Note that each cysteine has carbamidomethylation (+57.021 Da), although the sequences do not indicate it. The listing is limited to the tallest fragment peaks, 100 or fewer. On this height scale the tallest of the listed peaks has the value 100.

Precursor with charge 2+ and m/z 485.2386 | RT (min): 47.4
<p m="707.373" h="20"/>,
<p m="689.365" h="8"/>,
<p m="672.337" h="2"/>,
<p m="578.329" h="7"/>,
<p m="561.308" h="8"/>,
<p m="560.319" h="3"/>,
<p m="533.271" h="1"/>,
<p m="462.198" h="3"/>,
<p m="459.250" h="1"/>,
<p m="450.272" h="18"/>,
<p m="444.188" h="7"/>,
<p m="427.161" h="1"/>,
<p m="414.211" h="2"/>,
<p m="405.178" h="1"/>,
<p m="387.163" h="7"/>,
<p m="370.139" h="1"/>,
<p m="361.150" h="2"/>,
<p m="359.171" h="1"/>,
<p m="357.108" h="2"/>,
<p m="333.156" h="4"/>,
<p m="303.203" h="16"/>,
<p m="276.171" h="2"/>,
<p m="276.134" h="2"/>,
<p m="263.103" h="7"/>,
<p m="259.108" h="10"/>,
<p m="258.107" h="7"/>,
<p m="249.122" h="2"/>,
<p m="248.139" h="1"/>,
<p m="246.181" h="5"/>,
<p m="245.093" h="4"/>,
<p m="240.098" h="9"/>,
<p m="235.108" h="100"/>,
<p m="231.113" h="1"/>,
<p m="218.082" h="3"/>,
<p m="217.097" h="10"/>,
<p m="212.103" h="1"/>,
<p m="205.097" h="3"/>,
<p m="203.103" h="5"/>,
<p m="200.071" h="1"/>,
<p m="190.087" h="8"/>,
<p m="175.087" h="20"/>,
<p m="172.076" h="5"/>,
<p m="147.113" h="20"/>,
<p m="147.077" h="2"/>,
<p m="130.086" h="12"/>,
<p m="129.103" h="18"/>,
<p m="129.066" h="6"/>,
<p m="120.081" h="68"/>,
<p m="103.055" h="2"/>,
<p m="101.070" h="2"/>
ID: DFEQFGVK [almost certain, 99%]
Modifications: none | Monoisotopic mass: 968.4603 Da | Error: +2.4 ppm | Matched intensity: 77%
Fragment matches: 147.113 [y1] | 246.181 [y2] | 303.203 [y3] | 450.272 [y4] | 578.329 [y5] | 707.373 [y6] | 263.103 [b2] | 129.103 [y1-H2O] | 130.086 [y1-NH3] | 561.308 [y5-NH3] | 689.365 [y6-H2O] | 245.093 [b2-H2O] | 235.108 [a2] | 205.097 [int. FG] | 240.098 [int. EQ-H2O] | 248.139 [int. QF-CO] | 258.107 [int. EQ] | 276.134 [int. QF] | 333.156 [int. QFG] | 387.163 [int. FEQ-H2O] | 405.178 [int. FEQ] | 462.198 [int. EQFG] | 101.070 [immonium Q] | 120.081 [immonium F]

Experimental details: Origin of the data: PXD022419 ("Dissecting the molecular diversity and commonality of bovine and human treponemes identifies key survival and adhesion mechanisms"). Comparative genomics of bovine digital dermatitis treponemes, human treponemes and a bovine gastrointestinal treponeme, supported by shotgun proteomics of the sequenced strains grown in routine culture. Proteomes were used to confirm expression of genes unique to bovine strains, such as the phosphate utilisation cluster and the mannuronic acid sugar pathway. Experimental condition: material: cell pellet. Enzyme: trypsin. Acquisition instrument: Q Exactive.